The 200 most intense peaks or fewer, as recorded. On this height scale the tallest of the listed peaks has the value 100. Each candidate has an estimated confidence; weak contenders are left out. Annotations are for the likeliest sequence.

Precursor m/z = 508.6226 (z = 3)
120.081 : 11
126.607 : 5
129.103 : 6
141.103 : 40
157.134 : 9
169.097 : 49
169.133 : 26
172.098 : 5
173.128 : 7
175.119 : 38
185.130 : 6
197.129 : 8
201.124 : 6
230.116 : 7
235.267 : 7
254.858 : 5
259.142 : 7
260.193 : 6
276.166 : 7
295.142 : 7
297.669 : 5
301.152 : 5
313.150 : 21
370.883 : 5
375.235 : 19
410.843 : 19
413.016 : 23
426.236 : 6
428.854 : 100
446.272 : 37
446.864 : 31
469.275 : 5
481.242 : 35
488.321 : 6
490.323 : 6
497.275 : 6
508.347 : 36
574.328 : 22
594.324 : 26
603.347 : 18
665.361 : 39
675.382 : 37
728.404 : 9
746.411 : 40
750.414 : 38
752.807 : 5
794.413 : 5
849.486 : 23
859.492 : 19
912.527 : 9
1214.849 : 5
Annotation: y1 at 175.119; y2 at 276.166; y3 at 375.235; y4 at 446.272; y5 at 574.328; y6 at 675.382; y7 at 746.411; y8 at 859.492; b2 at 169.097; b5 at 481.242; b6 at 594.324; b7 at 665.361; b9 at 849.486; y2-17 at 259.142; y7-18 at 728.404; y9-18 at 912.527; a2 at 141.103; internal-LA-28 at 157.134; internal-VT-28 at 173.128; internal-LA at 185.130; internal-VT at 201.124; internal-TQ at 230.116; internal-PSQ-18 at 295.142; internal-ATQ at 301.152; internal-PSQ at 313.150; internal-PSQL at 426.236; internal-PSQLA at 497.275
Shortlist:
* PAPSQLAIATQAVTR | 99%
Molecular formula: C66H114N20O21 | Mass error: -0.5 ppm | Cleavages seen: 11 of 14 | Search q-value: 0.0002

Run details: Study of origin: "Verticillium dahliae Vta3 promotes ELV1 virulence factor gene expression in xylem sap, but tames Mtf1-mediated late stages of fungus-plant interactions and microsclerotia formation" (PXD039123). Species sampled: Verticillium dahliae JR2. Experimental condition: strain: JR2; material: mycelium; medium: potato dextrose medium; time: 5 days growth; extract: GFP-Trap pull-down eluate. Proteolysis was carried out with trypsin. Analysis was carried out on Q Exactive HF. Peaks come from MaxQuant's processed lists, in which most multiply charged fragments are given as 1+.